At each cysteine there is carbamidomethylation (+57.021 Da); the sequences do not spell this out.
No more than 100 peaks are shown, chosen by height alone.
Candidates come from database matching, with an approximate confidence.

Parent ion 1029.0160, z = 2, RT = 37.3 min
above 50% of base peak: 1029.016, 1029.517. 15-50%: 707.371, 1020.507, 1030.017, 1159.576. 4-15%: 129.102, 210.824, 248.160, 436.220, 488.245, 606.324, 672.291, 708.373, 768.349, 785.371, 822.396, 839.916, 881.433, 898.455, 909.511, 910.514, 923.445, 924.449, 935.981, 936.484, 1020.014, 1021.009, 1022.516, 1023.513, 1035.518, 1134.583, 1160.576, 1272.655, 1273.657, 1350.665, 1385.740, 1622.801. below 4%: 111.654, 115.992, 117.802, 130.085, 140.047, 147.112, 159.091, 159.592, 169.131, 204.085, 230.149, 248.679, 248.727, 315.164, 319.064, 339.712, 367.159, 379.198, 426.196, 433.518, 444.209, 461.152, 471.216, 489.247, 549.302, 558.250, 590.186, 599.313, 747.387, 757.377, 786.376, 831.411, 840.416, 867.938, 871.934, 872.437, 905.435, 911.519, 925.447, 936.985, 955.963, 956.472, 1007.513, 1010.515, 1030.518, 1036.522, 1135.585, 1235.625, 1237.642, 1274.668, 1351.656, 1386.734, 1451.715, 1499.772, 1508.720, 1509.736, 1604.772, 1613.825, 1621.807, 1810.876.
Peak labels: 129.102 -> y1-H2O; 130.085 -> y1-NH3; 147.112 -> y1; 230.149 -> y2-H2O; 248.160 -> y2; 315.164 -> b3; 379.198 -> y3; 426.196 -> b4-H2O; 436.220 -> y4; 444.209 -> b4; 471.216 -> internal ENNI; 549.302 -> y5; 558.250 -> b5; 606.324 -> y6; 672.291 -> b6; 707.371 -> y7; 708.373 -> y7 iso1; 757.377 -> a7; 768.349 -> b7-NH3; 785.371 -> b7; 786.376 -> b7 iso1; 822.396 -> y8; 831.411 -> b16-NH3(2+); 839.916 -> b16(2+); 840.416 -> b16(2+) iso1; 871.934 -> y16(2+); 872.437 -> y16(2+) iso1; 881.433 -> b8-NH3; 898.455 -> b8; 905.435 -> b17(2+); 923.445 -> y9; 924.449 -> y9 iso1; 925.447 -> y9 iso2; 935.981 -> y17(2+); 936.484 -> y17(2+) iso1; 936.985 -> y17(2+) iso2; 955.963 -> b18(2+); 956.472 -> b18(2+) iso1; 1020.014 -> prec-H2O(2+); 1020.507 -> prec-NH3(2+); 1021.009 -> prec-NH3(2+) iso1; 1022.516 -> y10; 1023.513 -> y10 iso1; 1029.016 -> prec(2+); 1029.517 -> prec(2+) iso1; 1030.017 -> prec(2+) iso2; 1030.518 -> prec(2+) iso3; 1035.518 -> b9; 1036.522 -> b9 iso1; 1134.583 -> b10; 1135.585 -> b10 iso1; 1159.576 -> y11; 1160.576 -> y11 iso1; 1235.625 -> b11; 1272.655 -> y12; 1273.657 -> y12 iso1; 1274.668 -> y12 iso2; 1350.665 -> b12; 1385.740 -> y13; 1386.734 -> y13 iso1; 1451.715 -> b13; 1499.772 -> y14; 1508.720 -> b14; 1509.736 -> b14 iso1; 1604.772 -> b15-NH3; 1613.825 -> y15; 1621.807 -> b15; 1622.801 -> b15 iso1
Sequence: ADKENNILHVTDTGIGMTK
Probability correct: 99%
Mods: none
Theoretical neutral mass: 2056.0259 Da
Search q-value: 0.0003
From protein: Endoplasmin-like (LOC116304863, A0A6P8IX34)
Residues the ladder does not order: A1-D2

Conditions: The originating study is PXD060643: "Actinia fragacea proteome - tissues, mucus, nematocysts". Sample source (organism): Actinia fragacea. Experimental condition: extract: SDT buffer protein extract, trypsin digest. Digestion enzyme: trypsin. Instrument = Q Exactive HF.